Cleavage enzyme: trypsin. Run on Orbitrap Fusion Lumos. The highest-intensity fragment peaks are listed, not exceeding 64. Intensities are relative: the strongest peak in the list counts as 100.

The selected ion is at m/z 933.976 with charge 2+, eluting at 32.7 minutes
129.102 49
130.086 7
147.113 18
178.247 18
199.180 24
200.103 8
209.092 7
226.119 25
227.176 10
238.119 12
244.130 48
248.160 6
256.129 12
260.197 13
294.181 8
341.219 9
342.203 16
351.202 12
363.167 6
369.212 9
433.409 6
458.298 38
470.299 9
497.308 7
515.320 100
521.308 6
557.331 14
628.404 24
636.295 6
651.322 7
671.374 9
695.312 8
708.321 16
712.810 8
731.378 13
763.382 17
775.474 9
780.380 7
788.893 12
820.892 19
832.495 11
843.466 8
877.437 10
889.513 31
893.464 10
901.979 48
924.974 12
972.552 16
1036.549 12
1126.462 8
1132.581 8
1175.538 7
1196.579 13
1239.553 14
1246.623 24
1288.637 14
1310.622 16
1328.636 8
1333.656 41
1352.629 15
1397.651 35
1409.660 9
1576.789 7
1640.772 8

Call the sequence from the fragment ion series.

The precursor appears at m/z 933.976 with charge 2+; its neutral mass is 1865.937 Da.

From a start of water plus a proton (19.018), the y ions read from the C-terminal end:
y1 147.113: +128.095 = K
y2 260.197: +113.084 = L/I
y4 458.298: +198.101 = a gap consistent with P + T
y5 515.320: +57.022 = G
y6 628.404: +113.084 = L/I
y7 775.474: +147.070 = F
y8 832.495: +57.021 = G
y9 889.513: +57.018 = G
y10 1036.549: +147.036 = M(+15.99)
y11 1196.579: +160.030 = C(+57.02)
y12 1310.622: +114.043 = N
y13 1397.651: +87.029 = S
y15 1640.772: +243.121 = a gap consistent with D + K, or R + S
Step from the final y ion to the whole peptide (MH+): 226.17 = perhaps L/I + L/I

Start at 1.007 (a proton) and follow the b series from the N-terminus:
b2 227.176: +226.169 = perhaps L/I + L/I
b3 342.203: +115.027 = D
b4 470.299: +128.096 = K
b5 557.331: +87.032 = S
b6 671.374: +114.043 = N
b? 1239.553: +568.179 = residues not identified by this step
b? 1352.629: +113.076 = L/I
b? 1409.660: +57.031 = G

So far the sequence reads [gap 226.169]DKSNC[Carbamidomethyl]M[Oxidation]GGFLG[gap 198.101]LK, with masses in place of the unread parts. L stands for leucine or isoleucine, which have the same mass.

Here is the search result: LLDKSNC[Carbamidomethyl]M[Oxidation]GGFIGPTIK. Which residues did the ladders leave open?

LL weighs 226.168, for the gap of 226.169.
PT weighs 198.100, for the gap of 198.101.
Peptide mass: 1865.938 Da (calculated).

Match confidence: near certain
Fragment assignments: 129.102 y1-H2O, 130.086 y1-NH3, 147.113 y1, 199.180 a2, 227.176 b2, 238.119 internal GPT-H2O, 244.130 internal DK, 256.129 internal GPT, 260.197 y2, 342.203 b3, 369.212 internal IGPT, 458.298 y4, 470.299 b4, 497.308 y5-H2O, 515.320 y5, 557.331 b5, 628.404 y6, 671.374 b6, 731.378 y14-CH4SO 2+, 763.382 y14 2+, 775.474 y7, 788.893 y15-CH4SO 2+, 820.892 y15 2+, 832.495 y8, 877.437 y16 2+, 889.513 y9, 901.979 prec-CH4SO 2+, 924.974 prec-H2O 2+, 972.552 y10-CH4SO, 1036.549 y10, 1132.581 y11-CH4SO, 1196.579 y11, 1239.553 b11, 1246.623 y12-CH4SO, 1288.637 b12-CH4SO, 1310.622 y12, 1333.656 y13-CH4SO, 1352.629 b12, 1397.651 y13, 1409.660 b13, 1576.789 y15-CH4SO, 1640.772 y15